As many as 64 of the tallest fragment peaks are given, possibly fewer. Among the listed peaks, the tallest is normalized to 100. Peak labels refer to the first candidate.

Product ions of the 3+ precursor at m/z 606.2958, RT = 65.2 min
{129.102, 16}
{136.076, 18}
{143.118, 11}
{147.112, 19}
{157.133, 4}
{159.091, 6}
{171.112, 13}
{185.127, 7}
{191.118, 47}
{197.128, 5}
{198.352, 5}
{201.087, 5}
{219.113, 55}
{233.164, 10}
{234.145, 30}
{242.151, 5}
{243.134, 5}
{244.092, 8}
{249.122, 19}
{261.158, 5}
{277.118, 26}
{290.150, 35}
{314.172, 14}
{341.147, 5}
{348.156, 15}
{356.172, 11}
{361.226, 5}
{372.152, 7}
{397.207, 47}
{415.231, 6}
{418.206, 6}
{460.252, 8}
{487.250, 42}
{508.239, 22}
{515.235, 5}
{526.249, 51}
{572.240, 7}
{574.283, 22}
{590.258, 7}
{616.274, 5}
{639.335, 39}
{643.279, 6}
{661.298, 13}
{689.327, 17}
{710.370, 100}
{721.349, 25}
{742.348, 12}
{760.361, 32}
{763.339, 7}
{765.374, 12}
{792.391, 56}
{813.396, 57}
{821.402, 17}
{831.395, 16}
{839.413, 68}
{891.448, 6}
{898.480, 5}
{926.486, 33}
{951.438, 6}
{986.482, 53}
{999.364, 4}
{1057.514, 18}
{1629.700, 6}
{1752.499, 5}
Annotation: 129.102 (y1-H2O); 136.076 (Imm-Y); 143.118 (int(AV-CO)); 147.112 (y1); 157.133 (int(AI-CO)); 171.112 (int(AV)); 185.127 (int(AI)); 191.118 (a2); 201.087 (int(EA)); 219.113 (b2); 234.145 (y2); 242.151 (int(AAV)); 243.134 (int(IE)); 244.092 (int(AGD)); 249.122 (int(FE-CO)); 277.118 (int(FE)); 290.150 (b3); 314.172 (int(EAI)); 348.156 (int(AFE)); 397.207 (y3); 460.252 (b5); 508.239 (y4-H2O); 526.249 (y4); 639.335 (y5); 689.327 (b8); 710.370 (y6); 742.348 (b9-H2O); 760.361 (b9); 821.402 (y7-H2O); 831.395 (b10); 839.413 (y7); 986.482 (y8); 1057.514 (y9)
Ranking:
1. FAAVAGDGAAFEAIEYSK (prob. 99%)
Elemental formula: C83H121N19O27
Monoisotopic mass: 1815.8679 Da
Intensity explained: 68%
Bonds covered: 13 of 17
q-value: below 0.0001
Taxon: Sordaria macrospora
Further peaks fit a co-eluting peptide: FAHPFVNLVAFSPNEK [z=3] - 356.172 (b3); 487.250 (y4); 574.283 (y5); 721.349 (y6); 792.391 (y7); 926.486 (b8)

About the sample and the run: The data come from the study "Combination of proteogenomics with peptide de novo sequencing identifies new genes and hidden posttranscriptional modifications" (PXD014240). Sample organism: Sordaria macrospora. The proteins underwent trypsin digestion.